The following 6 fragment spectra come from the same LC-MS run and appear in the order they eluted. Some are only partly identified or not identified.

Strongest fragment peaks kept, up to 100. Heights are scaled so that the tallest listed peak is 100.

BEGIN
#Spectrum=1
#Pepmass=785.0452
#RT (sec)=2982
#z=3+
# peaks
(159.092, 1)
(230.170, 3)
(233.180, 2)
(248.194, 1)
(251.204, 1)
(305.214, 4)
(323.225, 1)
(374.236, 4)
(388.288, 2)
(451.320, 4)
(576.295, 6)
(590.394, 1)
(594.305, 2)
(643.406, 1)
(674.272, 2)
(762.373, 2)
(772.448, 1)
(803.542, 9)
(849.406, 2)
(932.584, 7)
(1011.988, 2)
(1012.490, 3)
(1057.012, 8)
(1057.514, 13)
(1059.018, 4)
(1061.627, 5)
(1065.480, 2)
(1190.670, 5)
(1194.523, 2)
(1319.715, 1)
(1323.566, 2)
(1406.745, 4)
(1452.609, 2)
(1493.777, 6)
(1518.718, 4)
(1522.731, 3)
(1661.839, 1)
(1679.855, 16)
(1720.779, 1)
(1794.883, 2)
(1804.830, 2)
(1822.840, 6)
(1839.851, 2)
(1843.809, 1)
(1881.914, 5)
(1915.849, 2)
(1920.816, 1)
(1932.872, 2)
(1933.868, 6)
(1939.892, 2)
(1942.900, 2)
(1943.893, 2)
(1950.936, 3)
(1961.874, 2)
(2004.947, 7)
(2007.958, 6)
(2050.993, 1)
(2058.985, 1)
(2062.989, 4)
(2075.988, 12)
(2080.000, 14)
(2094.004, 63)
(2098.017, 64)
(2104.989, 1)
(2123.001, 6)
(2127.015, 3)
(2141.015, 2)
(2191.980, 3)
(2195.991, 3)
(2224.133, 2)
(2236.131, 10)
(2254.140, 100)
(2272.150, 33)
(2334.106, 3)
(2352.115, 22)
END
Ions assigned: [(451.320, "y1"), (803.542, "y4"), (932.584, "y5"), (1061.627, "y6"), (1190.670, "y7"), (1319.715, "y8"), (1406.745, "y9"), (1493.777, "y10"), (1679.855, "y11"), (1794.883, "y12"), (1881.914, "y13"), (674.272, "b3"), (590.394, "y2-NH3"), (1661.839, "y11-H2O"), (576.295, "b3-H3PO4"), (762.373, "b4-H3PO4"), (849.406, "b5-H3PO4"), (1065.480, "b7-H3PO4"), (1194.523, "b8-H3PO4"), (1323.566, "b9-H3PO4"), (1452.609, "b10-H3PO4"), (1804.830, "b13-H3PO4"), (159.092, "immonium W"), (305.214, "intact tag")]
Hits:
#1 [TMTpro]-S[Phospho]SDWSSEEEEPVRK[TMTpro] | 95%
Formula: C85[13C]14H156N21[15N]4O38P
Precursor mass error: +0.3 ppm

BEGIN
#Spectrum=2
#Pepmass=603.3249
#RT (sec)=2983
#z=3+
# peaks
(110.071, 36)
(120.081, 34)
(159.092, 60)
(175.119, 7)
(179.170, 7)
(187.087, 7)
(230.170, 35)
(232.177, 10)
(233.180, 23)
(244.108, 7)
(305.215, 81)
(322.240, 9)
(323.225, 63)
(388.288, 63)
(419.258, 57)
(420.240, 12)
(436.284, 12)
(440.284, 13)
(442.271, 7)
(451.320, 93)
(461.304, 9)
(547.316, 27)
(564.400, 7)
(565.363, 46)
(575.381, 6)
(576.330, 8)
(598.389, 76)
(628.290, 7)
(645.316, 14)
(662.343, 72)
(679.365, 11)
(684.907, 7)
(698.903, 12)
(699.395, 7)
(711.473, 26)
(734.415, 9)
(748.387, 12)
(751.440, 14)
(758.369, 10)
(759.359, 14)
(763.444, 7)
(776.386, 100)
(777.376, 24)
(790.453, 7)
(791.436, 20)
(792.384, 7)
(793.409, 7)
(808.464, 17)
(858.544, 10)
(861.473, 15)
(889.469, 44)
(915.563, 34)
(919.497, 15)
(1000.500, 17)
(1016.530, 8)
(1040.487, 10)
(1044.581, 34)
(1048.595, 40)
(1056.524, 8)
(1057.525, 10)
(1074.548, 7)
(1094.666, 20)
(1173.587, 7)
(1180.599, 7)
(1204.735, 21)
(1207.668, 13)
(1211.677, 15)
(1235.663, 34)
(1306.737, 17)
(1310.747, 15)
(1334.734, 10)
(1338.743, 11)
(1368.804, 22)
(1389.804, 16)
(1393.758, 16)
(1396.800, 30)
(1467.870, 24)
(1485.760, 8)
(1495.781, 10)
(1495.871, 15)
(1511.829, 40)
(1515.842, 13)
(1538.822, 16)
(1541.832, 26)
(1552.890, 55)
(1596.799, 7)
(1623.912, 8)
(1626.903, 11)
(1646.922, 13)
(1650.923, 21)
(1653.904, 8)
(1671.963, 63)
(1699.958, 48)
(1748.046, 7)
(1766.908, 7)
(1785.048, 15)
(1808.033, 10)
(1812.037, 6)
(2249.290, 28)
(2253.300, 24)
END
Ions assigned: -
Hits: unknown

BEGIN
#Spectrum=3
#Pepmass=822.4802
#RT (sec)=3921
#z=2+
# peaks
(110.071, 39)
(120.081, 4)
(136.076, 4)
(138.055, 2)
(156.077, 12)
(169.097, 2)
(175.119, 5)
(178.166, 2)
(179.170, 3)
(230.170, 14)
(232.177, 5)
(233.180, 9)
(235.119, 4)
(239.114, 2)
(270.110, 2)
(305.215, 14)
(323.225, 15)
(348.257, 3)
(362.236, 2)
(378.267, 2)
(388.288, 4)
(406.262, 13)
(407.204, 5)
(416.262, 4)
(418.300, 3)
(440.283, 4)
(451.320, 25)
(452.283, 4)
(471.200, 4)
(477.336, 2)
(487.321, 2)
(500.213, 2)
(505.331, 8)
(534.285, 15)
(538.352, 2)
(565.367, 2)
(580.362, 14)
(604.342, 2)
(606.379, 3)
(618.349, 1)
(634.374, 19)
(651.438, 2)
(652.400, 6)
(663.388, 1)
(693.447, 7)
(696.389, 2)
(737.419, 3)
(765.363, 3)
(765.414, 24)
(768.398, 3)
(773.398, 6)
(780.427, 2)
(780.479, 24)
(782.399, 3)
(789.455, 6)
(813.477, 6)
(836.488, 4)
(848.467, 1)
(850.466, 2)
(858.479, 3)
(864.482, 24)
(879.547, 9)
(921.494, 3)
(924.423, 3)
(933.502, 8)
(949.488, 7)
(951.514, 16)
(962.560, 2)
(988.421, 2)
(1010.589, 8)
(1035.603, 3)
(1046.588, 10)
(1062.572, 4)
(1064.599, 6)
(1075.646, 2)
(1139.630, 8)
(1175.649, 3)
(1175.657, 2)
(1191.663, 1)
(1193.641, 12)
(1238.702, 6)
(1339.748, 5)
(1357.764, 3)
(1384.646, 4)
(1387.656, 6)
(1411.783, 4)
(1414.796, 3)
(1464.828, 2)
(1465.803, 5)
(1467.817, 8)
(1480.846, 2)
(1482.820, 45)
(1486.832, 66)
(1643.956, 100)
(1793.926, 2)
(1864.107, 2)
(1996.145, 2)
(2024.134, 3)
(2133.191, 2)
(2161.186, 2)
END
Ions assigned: [(451.320, "y1"), (580.362, "y2"), (693.447, "y3"), (780.479, "y4"), (879.547, "y5"), (1010.589, "y6"), (1139.630, "y7"), (1238.702, "y8"), (406.262, "b1"), (505.331, "b2"), (634.374, "b3"), (765.414, "b4"), (864.482, "b5"), (951.514, "b6"), (1064.599, "b7"), (1193.641, "b8"), (487.321, "b2-H2O"), (933.502, "b6-H2O"), (1046.588, "b7-H2O"), (378.267, "a1"), (477.336, "a2"), (606.379, "a3"), (737.419, "a4"), (836.488, "a5"), (813.477, "prec-H2O²⁺"), (1643.956, "prec"), (305.215, "intact tag")]
Hits:
#1 [TMTpro]-TVEMVSIEK[TMTpro] | 99%
Formula: C60[13C]14H128N12[15N]4O22S
Precursor mass error: -0.1 ppm
Source protein: Calmodulin-regulated spectrin-associated protein 2 (Camsap2, D4AEC2)
Taxon: Rattus norvegicus

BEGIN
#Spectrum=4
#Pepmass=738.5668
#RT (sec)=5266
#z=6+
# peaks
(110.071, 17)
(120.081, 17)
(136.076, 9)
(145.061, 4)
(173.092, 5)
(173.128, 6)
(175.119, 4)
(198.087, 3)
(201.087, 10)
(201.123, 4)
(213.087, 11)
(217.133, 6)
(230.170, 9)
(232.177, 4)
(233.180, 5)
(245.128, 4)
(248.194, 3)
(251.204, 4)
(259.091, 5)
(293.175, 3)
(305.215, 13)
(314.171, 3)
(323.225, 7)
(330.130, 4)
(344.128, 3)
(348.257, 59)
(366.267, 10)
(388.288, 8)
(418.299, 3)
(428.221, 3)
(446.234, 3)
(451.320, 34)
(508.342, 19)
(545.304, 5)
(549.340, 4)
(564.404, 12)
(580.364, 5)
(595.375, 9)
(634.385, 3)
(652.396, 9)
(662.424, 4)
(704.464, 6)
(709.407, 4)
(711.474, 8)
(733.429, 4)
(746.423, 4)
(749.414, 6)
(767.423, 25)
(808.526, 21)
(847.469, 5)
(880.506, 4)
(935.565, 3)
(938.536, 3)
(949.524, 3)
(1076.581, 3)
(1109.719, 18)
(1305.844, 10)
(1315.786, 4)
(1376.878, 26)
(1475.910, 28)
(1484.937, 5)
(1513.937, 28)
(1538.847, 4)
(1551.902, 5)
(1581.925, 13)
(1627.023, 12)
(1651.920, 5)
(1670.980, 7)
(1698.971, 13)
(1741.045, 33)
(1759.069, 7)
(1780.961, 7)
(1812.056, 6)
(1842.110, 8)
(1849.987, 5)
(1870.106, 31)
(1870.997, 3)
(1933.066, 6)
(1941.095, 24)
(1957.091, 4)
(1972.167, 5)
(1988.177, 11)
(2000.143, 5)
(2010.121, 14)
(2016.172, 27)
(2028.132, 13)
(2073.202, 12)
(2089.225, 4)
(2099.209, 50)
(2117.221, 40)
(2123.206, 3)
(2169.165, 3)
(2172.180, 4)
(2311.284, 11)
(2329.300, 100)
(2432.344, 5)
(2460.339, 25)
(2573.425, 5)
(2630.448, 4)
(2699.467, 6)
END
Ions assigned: [(451.320, "y1"), (508.342, "y2"), (595.375, "y3"), (652.396, "y4"), (767.423, "y5"), (880.506, "y6"), (1109.719, "b5"), (1305.844, "b7"), (1376.878, "b8"), (1513.937, "b9"), (1627.023, "b10"), (1870.106, "b12"), (935.565, "b12²⁺"), (634.385, "y4-H2O"), (749.414, "y5-H2O"), (949.524, "y7-H2O"), (2000.143, "b13-NH3"), (1842.110, "a12"), (314.171, "internal AEL"), (330.130, "internal AEE"), (344.128, "internal PDM"), (704.464, "internal IGTK[TMTpro]"), (110.071, "immonium H"), (120.081, "immonium F"), (305.215, "intact tag")]
Hits:
#1 [TMTpro]-TIGTK[TMTpro]PVAHIDQFTPDMLGSAELAEEVSLN[Deamidated]GSGK[TMTpro] | 90%
Formula: C176[13C]21H320N42[15N]6O63S
Precursor mass error: +0.3 ppm
Source protein: T-complex protein 1 subunit delta (Cct4, Q7TPB1)
Taxon: Rattus norvegicus

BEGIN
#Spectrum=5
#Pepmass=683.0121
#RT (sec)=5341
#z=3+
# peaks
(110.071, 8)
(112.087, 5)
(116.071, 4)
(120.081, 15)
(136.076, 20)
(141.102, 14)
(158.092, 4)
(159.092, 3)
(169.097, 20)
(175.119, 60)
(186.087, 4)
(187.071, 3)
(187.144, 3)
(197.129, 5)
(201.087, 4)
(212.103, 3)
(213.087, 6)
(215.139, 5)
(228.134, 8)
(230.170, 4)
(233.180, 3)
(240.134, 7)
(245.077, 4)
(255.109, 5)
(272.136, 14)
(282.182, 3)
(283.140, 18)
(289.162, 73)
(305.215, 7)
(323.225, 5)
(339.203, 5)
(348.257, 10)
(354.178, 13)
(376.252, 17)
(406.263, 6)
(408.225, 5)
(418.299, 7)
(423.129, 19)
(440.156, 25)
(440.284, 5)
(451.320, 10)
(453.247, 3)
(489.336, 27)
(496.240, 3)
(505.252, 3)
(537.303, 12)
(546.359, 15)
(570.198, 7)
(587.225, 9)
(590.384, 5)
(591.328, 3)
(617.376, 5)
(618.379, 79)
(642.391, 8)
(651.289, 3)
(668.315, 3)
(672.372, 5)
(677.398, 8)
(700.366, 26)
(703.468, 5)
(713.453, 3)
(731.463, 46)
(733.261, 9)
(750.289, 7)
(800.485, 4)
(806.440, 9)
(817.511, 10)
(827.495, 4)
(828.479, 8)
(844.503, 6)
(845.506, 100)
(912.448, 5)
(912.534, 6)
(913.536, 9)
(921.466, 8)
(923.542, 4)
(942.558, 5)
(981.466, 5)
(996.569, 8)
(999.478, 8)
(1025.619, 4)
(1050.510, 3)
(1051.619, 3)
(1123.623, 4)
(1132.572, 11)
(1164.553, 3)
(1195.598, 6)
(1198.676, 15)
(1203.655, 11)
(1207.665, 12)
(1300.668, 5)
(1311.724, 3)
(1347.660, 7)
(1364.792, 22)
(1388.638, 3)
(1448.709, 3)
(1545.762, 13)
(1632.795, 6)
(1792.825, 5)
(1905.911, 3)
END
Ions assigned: [(175.119, "y1"), (289.162, "y2"), (440.156, "y3"), (587.225, "y4"), (750.289, "y5"), (376.252, "b1"), (489.336, "b2"), (618.379, "b3"), (731.463, "b4"), (845.506, "b5"), (942.558, "b6"), (1198.676, "b9"), (158.092, "y1-NH3"), (272.136, "y2-NH3"), (423.129, "y3-NH3"), (570.198, "y4-NH3"), (733.261, "y5-NH3"), (713.453, "b4-H2O"), (827.495, "b5-H2O"), (828.479, "b5-NH3"), (996.569, "b7-NH3"), (348.257, "a1"), (590.384, "a3"), (703.468, "a4"), (817.511, "a5"), (141.102, "internal PA-CO"), (169.097, "internal PA"), (186.087, "internal AN"), (212.103, "internal NP"), (228.134, "internal LN"), (283.140, "internal NPA"), (354.178, "internal PANA"), (453.247, "internal PANAV"), (112.087, "immonium R-NH3"), (120.081, "immonium F"), (136.076, "immonium Y"), (305.215, "intact tag")]
Hits:
#1 [TMTpro]-AIELNPANAVYFC[Trioxidation]NR | 90%
Formula: C83[13C]7H140N22[15N]2O28S
Precursor mass error: -1.0 ppm
Source protein: Small glutamine-rich tetratricopeptide repeat-containing protein alpha (Sgta, O70593)
Taxon: Rattus norvegicus

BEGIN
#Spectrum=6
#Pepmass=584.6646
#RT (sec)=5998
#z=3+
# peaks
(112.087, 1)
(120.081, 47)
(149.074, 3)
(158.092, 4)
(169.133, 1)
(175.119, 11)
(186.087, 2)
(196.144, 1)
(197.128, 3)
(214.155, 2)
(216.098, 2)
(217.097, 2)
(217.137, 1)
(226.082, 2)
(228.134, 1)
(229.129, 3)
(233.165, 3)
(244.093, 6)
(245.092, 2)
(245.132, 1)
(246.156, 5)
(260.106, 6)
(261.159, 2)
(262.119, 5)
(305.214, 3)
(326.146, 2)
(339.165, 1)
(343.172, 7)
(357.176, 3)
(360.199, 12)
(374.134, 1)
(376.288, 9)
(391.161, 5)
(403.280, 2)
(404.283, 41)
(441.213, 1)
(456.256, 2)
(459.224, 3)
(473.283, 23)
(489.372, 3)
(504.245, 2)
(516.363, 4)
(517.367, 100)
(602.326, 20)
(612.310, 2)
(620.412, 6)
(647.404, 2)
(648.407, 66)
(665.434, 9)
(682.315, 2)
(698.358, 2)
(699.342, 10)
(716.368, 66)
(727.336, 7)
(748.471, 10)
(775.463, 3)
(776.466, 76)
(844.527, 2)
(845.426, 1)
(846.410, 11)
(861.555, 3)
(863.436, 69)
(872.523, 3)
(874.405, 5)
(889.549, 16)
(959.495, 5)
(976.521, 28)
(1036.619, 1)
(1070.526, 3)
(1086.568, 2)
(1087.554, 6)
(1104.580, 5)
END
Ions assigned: [(175.119, "y1"), (246.156, "y2"), (360.199, "y3"), (473.283, "y4"), (602.326, "y5"), (716.368, "y6"), (863.436, "y7"), (976.521, "y8"), (1104.580, "y9"), (404.283, "b1"), (517.367, "b2"), (648.407, "b3"), (776.466, "b4"), (889.549, "b5"), (1036.619, "b6"), (158.092, "y1-NH3"), (229.129, "y2-NH3"), (343.172, "y3-NH3"), (456.256, "y4-NH3"), (698.358, "y6-H2O"), (699.342, "y6-NH3"), (845.426, "y7-H2O"), (846.410, "y7-NH3"), (959.495, "y8-NH3"), (1086.568, "y9-H2O"), (1087.554, "y9-NH3"), (872.523, "b5-NH3"), (376.288, "a1"), (489.372, "a2"), (620.412, "a3"), (748.471, "a4"), (861.555, "a5"), (186.087, "internal NA"), (216.098, "internal NE-CO"), (217.137, "internal LM-CO"), (226.082, "internal NE-H2O"), (228.134, "internal IN"), (233.165, "internal LF-CO"), (244.093, "internal NE"), (245.132, "internal LM"), (260.106, "internal MQ"), (261.159, "internal LF"), (262.119, "internal FN"), (339.165, "internal NEI-H2O"), (357.176, "internal NEI"), (391.161, "internal FNE"), (504.245, "internal LFNE"), (112.087, "immonium R-NH3"), (120.081, "immonium F"), (305.214, "intact tag")]
Hits:
#1 [TMTpro]-VLMQLFNEINAR | 99%
Formula: C72[13C]7H131N19[15N]2O21S
Precursor mass error: -0.3 ppm
Source protein: Plasma membrane calcium-transporting ATPase 1 (Atp2b1, P11505)
Taxon: Rattus norvegicus

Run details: The specimen is from Rattus norvegicus. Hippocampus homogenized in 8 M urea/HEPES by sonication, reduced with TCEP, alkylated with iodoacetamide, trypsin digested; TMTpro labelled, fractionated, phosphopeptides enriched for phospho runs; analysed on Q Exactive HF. For digestion, trypsin was used. Measurements were performed with Q Exactive HF as the instrument.